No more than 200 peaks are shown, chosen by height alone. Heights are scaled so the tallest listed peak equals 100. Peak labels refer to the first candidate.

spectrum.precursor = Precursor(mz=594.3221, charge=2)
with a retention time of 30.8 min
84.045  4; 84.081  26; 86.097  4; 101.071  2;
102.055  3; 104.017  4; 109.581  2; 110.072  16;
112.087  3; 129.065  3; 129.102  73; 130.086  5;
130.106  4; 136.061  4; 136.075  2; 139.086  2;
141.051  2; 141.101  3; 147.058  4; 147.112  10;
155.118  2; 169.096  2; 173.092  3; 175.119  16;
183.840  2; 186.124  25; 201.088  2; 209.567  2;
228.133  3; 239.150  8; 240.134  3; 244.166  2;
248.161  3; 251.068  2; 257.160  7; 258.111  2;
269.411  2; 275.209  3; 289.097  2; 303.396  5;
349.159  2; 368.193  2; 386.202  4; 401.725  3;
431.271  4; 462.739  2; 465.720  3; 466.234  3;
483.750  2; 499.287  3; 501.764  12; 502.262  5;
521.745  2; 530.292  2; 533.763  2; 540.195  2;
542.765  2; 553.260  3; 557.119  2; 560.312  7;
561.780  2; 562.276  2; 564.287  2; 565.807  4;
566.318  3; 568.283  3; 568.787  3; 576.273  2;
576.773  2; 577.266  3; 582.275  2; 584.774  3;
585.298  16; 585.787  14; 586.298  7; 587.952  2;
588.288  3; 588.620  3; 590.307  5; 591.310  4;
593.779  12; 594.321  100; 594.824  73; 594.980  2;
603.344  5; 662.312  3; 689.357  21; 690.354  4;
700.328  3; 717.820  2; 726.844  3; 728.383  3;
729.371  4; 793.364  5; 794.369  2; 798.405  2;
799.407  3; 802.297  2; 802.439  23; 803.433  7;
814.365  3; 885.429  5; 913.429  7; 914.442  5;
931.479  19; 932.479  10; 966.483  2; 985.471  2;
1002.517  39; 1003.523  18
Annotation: [(175.119, "y1 +R"), (431.271, "y3 +QK"), (560.312, "y4 +E"), (689.357, "y5 +E"), (802.439, "y6 +L"), (401.725, "y6 2+"), (931.479, "y7 +E"), (1002.517, "y8 +A"), (501.764, "y8 2+"), (565.807, "y9 2+ +K"), (186.124, "b2 +GK"), (257.160, "b3 +A"), (386.202, "b4 +E"), (499.287, "b5 +L"), (885.429, "b8 +EEQ"), (169.096, "b2-NH3"), (239.150, "b3-H2O"), (240.134, "b3-NH3"), (368.193, "b4-H2O"), (594.321, "prec 2+"), (84.045, "imm(E-H2O)"), (84.081, "imm(K-NH3)"), (86.097, "imm(L/I)"), (101.071, "imm(Q)"), (102.055, "imm(E)"), (112.087, "imm(R-NH3)"), (502.262, "y8 2+ M+1"), (594.824, "prec 2+ M+1"), (932.479, "y7 M+1"), (1003.523, "y8 M+1")]
Candidate: GKAELEEQKR, probability 0.99
Modified residues: none
Formula: C49H86N16O18
Precursor mass error: -0.8 ppm
Explained intensity: 56%
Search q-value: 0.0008
Source protein: Cingulin (CGN, Q9P2M7)
Residues: 836-845
Taxon: Homo sapiens
Residues the ladder does not order: none

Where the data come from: Organism of origin: Homo sapiens. Experimental condition: strain: HSkMC; material: skeletal muscle cells; genotype: overexpression of Flag-tagged cFeimin; treatment: adenoviral infection; bait Flag-cFeimin; time: 48 h differentiation; extract: anti-Flag (DYKDDDK) agarose pull-down; fraction: gel region 75-150 kDa. Enzymatic digestion was performed using trypsin. These are HCD spectra acquired on Orbitrap Fusion.